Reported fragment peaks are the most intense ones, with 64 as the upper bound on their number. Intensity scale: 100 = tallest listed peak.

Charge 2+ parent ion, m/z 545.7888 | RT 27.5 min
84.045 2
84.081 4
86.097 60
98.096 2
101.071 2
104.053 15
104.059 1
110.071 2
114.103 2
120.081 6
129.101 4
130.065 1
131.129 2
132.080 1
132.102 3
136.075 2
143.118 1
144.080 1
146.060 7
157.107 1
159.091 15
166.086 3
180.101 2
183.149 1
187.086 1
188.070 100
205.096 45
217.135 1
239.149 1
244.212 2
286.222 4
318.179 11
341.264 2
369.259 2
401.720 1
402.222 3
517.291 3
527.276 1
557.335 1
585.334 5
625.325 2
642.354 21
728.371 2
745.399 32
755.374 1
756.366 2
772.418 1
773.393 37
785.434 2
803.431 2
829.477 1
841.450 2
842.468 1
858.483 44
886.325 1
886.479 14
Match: RVISEGMLW (99%)
Theoretical neutral mass: 1089.5641 Da
Precursor error: -1.0 ppm
Explained intensity: 63%
Bonds covered: 5 of 8
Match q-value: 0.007
Protein match: F-box/WD repeat-containing protein 11 (FBXW11, Q9UKB1)
Neutral mass: 1089.563 Da
Order taken from the database: R1-I3, S4-E5
Annotation:
84.045  imm E-H2O
86.097  imm L/I
104.053  imm M
159.091  imm W
187.086  y1-H2O
205.096  y1
239.149  b2-NH3
318.179  y2
341.264  a3
369.259  b3
557.335  a5
585.334  b5
625.325  b6-NH3
642.354  b6
745.399  a7
756.366  b7-NH3
773.393  b7
858.483  a8
886.479  b8

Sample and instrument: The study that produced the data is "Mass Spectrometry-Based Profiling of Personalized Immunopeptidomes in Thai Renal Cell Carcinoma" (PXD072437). Sample source (organism): Homo sapiens. Sample conditions: material: kidney tumour tissue; clinical group: renal cell carcinoma; extract: HLA class I immunopeptides (W6/32 immunoprecipitation); fraction: 6. Digestion: none; peptides measured without protease treatment. Acquisition instrument: Q Exactive HF.